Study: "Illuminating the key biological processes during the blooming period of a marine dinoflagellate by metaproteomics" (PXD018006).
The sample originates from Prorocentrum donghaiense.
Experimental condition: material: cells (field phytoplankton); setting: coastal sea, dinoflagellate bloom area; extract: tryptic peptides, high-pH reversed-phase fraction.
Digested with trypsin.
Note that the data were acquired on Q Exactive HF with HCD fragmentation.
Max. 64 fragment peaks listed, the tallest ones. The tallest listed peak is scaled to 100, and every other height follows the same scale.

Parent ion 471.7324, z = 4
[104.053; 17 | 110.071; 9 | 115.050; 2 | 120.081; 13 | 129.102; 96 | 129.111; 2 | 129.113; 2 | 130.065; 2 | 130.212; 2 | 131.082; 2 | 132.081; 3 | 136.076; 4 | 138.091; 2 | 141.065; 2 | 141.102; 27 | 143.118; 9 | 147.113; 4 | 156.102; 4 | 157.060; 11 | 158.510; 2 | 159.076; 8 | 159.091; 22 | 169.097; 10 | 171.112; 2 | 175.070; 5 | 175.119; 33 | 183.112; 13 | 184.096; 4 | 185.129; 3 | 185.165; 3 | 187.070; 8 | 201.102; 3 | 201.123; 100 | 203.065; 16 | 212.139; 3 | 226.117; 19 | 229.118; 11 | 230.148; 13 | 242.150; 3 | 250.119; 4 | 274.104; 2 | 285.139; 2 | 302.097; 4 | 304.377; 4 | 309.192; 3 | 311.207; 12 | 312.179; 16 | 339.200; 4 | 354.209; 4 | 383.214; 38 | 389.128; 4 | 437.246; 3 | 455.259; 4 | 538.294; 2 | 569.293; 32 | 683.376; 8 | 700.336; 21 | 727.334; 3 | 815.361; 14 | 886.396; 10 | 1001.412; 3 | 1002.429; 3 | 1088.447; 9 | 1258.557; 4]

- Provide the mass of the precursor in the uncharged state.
  (m/z − 1.00728) × 4 = 1882.900 Da.

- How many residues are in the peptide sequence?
  17 residues long.

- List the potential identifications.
  - DLTKPAGLSDADMWAHR - 99%

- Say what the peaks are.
  immonium M 104.053, immonium H 110.071, immonium R 129.113, int PA-CO 141.102, int GL-CO 143.118, int DA-CO 159.076, immonium W 159.091, int PA 169.097, int GL 171.112, int SD-CO 175.070, y1 175.119, int DA 187.070, a2 201.123, int SD 203.065, int TK-H2O 212.139, int PAG 226.117, b2 229.118, int TK 230.148, int AGL 242.150, int SDA 274.104, int DAD 302.097, y2 312.179, int PAGL 339.200, y3 383.214, int SDAD 389.128, b5-NH3 538.294, y4 569.293, b7 683.376, y5 700.336, y6 815.361, y7 886.396, y8 1001.412, y9 1088.447, y11 1258.557

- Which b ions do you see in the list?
  b2 and b7.

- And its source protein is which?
  Sidoreflexin (PCOR1329_LOCUS58042, A0ABN9VII3, Prorocentrum cordatum), residues 129 to 145.